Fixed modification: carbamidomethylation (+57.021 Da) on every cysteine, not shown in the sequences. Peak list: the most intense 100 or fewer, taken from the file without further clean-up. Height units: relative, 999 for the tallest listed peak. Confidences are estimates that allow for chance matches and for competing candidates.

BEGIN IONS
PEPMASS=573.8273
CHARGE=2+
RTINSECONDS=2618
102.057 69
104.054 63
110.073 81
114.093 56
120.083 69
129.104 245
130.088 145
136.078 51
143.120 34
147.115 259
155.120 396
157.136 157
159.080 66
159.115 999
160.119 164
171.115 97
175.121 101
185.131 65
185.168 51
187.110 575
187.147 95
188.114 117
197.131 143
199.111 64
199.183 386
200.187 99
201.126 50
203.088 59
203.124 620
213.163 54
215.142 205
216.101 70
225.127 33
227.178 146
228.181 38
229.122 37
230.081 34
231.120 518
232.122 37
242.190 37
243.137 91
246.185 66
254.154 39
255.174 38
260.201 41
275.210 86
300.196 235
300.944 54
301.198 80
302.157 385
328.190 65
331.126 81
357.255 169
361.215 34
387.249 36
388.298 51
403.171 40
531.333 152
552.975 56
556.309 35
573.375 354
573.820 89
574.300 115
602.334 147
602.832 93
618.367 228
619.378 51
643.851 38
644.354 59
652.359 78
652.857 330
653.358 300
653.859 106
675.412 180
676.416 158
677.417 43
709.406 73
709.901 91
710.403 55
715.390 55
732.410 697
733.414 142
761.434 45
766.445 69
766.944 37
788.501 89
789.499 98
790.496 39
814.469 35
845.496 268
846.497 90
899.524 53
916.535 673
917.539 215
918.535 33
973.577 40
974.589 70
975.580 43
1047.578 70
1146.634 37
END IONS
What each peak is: 175.121 y1 +R, 531.333 y5, 618.367 y6 +S, 732.410 y7 +N, 845.496 y8 +I, 916.535 y9 +A, 1047.578 y10 +M, 231.120 b2 +VM, 302.157 b3 +A, 715.390 y7-17, 203.124 a2, 300.196 int. SLV, 104.054 immonium M, 232.122 b2 isotope, 301.198 int. SLV isotope, 733.414 y7 isotope, 846.497 y8 isotope, 917.539 y9 isotope, 918.535 y9 2nd isotope
Candidate peptides:
  VMAINSGSLVR (prob. 0.99)
Chemical formula: C48H87N15O15S
Calculated mass: 1145.6227 Da
Precursor error: +15.1 ppm
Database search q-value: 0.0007
Species: Carnobacterium divergens
Precursor neutral mass: 1145.640 Da

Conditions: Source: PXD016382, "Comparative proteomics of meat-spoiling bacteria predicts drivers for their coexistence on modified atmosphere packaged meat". Conditions of this sample: material: bacterial cells; medium: meat simulation medium; time: exponential growth phase. Digestion was done with trypsin. How were the spectra acquired? On Q Exactive HF-X, using HCD.